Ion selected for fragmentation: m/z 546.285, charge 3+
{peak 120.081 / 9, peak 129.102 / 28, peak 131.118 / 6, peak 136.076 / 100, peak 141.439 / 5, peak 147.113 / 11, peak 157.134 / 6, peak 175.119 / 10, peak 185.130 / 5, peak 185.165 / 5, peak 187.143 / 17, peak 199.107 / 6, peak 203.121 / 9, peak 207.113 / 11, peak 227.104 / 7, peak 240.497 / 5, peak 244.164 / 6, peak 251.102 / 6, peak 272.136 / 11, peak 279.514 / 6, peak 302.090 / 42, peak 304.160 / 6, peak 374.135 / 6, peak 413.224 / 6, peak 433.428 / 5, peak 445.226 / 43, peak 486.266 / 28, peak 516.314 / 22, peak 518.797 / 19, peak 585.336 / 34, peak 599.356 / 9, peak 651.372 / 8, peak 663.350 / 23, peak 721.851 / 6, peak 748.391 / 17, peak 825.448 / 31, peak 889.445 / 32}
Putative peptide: SKGNVVYPEM[Oxidation]LVER
Est. probability: 99%
Other candidates: none close
PTMs: oxidation on M10 | Chemical formula: C71H117N19O23S | Calculated mass: 1635.8290 Da | Share of listed intensity explained: 59% | Backbone bonds with an ion: 7 of 13 | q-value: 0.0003
Interpreted peaks: 136.076 -> Y immonium, 445.226 -> y7++, 585.336 -> b6, 889.445 -> y7, 825.448 -> y7-CH4SO, 486.266 -> b5, 663.350 -> y5, 516.314 -> y4, 175.119 -> y1, 227.104 -> int. PE, 199.107 -> b2-NH3, 304.160 -> y2, 374.135 -> int. PEM[Oxidation], 413.224 -> y7-CH4SO++

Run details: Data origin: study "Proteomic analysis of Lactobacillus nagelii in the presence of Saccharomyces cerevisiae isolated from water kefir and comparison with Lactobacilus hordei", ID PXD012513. Conditions of this sample: organism: Liquorilactobacillus hordei; strain: TMW 1.1822; material: whole culture cells; treatment: none (single culture); time: 10 hour; medium: water kefir medium. Digested with trypsin. Instrument: Q Exactive HF, HCD.